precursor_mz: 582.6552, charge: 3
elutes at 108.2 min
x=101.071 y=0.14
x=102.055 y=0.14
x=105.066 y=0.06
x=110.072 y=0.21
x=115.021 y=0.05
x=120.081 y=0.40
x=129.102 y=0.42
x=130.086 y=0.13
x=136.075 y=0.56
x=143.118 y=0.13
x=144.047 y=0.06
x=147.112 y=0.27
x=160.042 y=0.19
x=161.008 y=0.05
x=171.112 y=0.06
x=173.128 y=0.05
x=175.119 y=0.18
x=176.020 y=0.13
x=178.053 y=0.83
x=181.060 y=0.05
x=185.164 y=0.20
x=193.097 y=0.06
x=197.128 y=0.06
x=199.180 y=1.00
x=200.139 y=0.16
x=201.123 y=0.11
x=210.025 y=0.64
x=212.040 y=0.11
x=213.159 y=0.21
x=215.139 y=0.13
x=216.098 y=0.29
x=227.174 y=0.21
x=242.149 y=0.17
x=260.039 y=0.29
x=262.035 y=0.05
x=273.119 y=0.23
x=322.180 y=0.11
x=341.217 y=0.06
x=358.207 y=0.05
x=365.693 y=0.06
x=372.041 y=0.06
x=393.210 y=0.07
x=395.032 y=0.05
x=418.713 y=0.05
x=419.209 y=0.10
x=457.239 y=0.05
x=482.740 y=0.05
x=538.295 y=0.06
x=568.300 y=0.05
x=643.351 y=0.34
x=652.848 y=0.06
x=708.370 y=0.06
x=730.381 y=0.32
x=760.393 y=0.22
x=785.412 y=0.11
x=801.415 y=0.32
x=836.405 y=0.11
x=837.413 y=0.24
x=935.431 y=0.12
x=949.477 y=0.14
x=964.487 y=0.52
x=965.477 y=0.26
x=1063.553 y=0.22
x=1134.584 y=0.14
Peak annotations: 147.112 y1, 643.351 y5, 322.180 y5 2+, 730.381 y6, 365.693 y6 2+, 801.415 y7, 964.487 y8, 482.740 y8 2+, 1063.553 y9, 1134.584 y10, 652.848 y12 2+, 760.393 y14 2+, 227.174 b2, 129.102 y1-H2O, 130.086 y1-NH3, 708.370 y13-NH3 2+, 199.180 a2, 242.149 internal GLA, 273.119 internal SQG, 341.217 internal GLAV, 101.071 imm Q, 102.055 imm E, 136.075 imm Y
Proposed peptides:
1) LLSQGLAVYASPENRK - 0.99
PTMs: none | Calculated mass: 1744.9472 Da | Error: -2.0 ppm | Bond coverage: 9 of 15 | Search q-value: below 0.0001 | Protein match: Large ribosomal subunit protein bL9m (Mrpl9, Q99N94) | Protein's organism: Mus musculus | Measured neutral mass: 1744.944 Da | Order taken from the database: S3-Q4, G5-L6, P12-R15

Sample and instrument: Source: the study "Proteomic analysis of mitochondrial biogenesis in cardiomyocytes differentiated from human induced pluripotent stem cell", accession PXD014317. The study covers Homo sapiens and Mus musculus. Enzyme: trypsin. Analysis was carried out on Q Exactive.